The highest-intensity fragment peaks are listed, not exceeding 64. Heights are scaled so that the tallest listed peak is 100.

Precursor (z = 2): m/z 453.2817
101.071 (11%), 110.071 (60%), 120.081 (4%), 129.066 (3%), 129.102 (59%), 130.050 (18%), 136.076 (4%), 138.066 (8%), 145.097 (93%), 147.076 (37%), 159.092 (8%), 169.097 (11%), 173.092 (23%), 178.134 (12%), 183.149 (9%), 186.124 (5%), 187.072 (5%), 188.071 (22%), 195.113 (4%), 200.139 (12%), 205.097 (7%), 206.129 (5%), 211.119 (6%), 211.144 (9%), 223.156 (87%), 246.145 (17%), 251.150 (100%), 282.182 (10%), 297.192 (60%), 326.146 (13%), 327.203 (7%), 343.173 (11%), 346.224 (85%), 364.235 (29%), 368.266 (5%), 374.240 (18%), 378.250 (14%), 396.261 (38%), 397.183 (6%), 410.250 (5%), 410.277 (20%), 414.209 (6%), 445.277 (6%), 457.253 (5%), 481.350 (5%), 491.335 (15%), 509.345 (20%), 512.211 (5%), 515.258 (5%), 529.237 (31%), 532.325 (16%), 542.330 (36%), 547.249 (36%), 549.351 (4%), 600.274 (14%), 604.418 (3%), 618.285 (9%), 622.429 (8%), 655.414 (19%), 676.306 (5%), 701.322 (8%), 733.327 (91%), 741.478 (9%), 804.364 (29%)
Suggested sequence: HLLPAKVQ, 99%
Modifications: none; Calculated monoisotopic mass: 904.5494 Da; Error: -0.7 ppm; Share of listed intensity explained: 50%; Backbone bonds with an ion: 6 of 7; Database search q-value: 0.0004; From protein: Phosphoenolpyruvate carboxykinase [GTP] (pck-2, O02286); Protein's organism: Caenorhabditis elegans; Measured neutral mass: 904.549 Da; Peptide ends: one end was not made by the enzyme
Assignments:
147.076	y_1
246.145	y_2
374.240	y_3
445.277	y_4
542.330	y_5
655.414	y_6
251.150	b_2
364.235	b_3
532.325	b_5
129.066	y_1-H2O
130.050	y_1-NH3
346.224	b_3-H2O
741.478	b_7-H2O
223.156	a_2
282.182	internal-LPA
297.192	internal-PAK
396.261	internal-PAKV
410.277	internal-LPAK
101.071	immonium Q
110.071	immonium H

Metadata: The sample was prepared from Caenorhabditis elegans. Conditions of this sample: strain: syp-4::ha(ie29); gfp::cosa-1(meIs8); genotype: HA-tagged SYP-4, GFP-tagged COSA-1; material: meiotic nuclei from germline; time: young adult (48 hours after L1); medium: peptone-enriched nematode growth medium with E. coli OP50; treatment: bait: anti-HA antibody (SYP-4::HA); extract: anti-HA immunoprecipitation, in-gel digestion. The proteins underwent chymotrypsin digestion.